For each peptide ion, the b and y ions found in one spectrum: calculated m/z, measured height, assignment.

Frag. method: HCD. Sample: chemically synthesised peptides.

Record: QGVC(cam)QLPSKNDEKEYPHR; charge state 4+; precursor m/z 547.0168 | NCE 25
[
634.304; 100 "y15^3+"
750.365; 71 "y12^2+"
500.579; 64 "y12^3+"
479.741; 57 "y7^2+"
538.274; 57 "y13^3+"
580.960; 57 "y14^3+"
409.231; 21 "y3"
686.329; 21 "b6"
285.156; 14 "b3"
572.294; 14 "y4"
614.293; 14 "b11^2+"
667.327; 14 "y16^3+"
701.337; 14 "y5"
175.119; 7 "y1"
573.245; 7 "b5"
]

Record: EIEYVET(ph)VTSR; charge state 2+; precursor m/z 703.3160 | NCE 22
[
772.324; 100 "y6"
871.392; 97 "y7"
1034.455; 85 "y8"
363.199; 67 "y3"
1163.498; 54 "y9"
372.177; 46 "b3"
582.253; 43 "y9^2+"
262.151; 36 "y2"
243.134; 34 "b2"
517.731; 28 "y8^2+"
643.281; 27 "y5"
535.240; 26 "b4"
634.308; 21 "b5"
462.267; 15 "y4"
763.351; 10 "b6"
436.200; 8 "y7^2+"
1144.481; 8 "b9"
175.119; 6 "y1"
638.795; 6 "y10^2+"
]

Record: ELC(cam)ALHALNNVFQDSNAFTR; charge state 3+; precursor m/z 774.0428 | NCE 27
[
1085.501; 100 "y9"
938.433; 65 "y8"
810.374; 62 "y7"
568.779; 39 "b10^2+"
695.347; 31 "y6"
1136.552; 29 "b10"
618.314; 28 "b11^2+"
1235.620; 25 "b11"
608.315; 15 "y5"
1022.509; 15 "b9"
543.254; 14 "y9^2+"
276.167; 9 "y2"
511.758; 9 "b9^2+"
1039.497; 9 "y18^2+"
423.235; 8 "y3"
867.421; 8 "y15^2+"
175.119; 7 "y1"
795.382; 7 "b7"
469.720; 6 "y8^2+"
1382.688; 6 "b12"
959.482; 5 "y17^2+"
1073.505; 5 "b19^2+"
1184.569; 5 "y10"
798.892; 4 "y14^2+"
]

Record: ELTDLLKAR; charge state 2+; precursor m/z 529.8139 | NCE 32
[
816.494; 100 "y7"
487.335; 57 "y4"
408.751; 51 "y7^2+"
715.446; 49 "y6"
374.251; 44 "y3"
600.419; 43 "y5"
243.134; 22 "b2"
246.156; 20 "y2"
465.293; 19 "y8^2+"
175.119; 13 "y1"
300.713; 12 "y5^2+"
358.227; 12 "y6^2+"
459.209; 6 "b4"
572.293; 3 "b5"
929.578; 3 "y8"
344.182; 2 "b3"
]

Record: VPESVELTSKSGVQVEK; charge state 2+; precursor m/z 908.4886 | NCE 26
[
858.954; 100 "y16^2+"
1062.579; 32 "y10"
1304.706; 31 "y12"
1175.663; 27 "y11"
745.907; 25 "y14^2+"
961.531; 25 "y9"
641.314; 16 "b6"
1313.695; 16 "b13"
810.428; 15 "y15^2+"
1441.753; 15 "b14"
835.436; 14 "b16^2+"
276.155; 11 "y2"
375.224; 11 "y3"
512.271; 11 "b5"
147.113; 10 "y1"
413.203; 10 "b4"
659.372; 10 "y6"
754.398; 10 "b7"
746.404; 9 "y7"
1070.573; 9 "b10"
1403.774; 9 "y13"
503.282; 8 "y4"
770.914; 8 "b15^2+"
855.446; 8 "b8"
1619.849; 8 "y15"
721.380; 7 "b14^2+"
]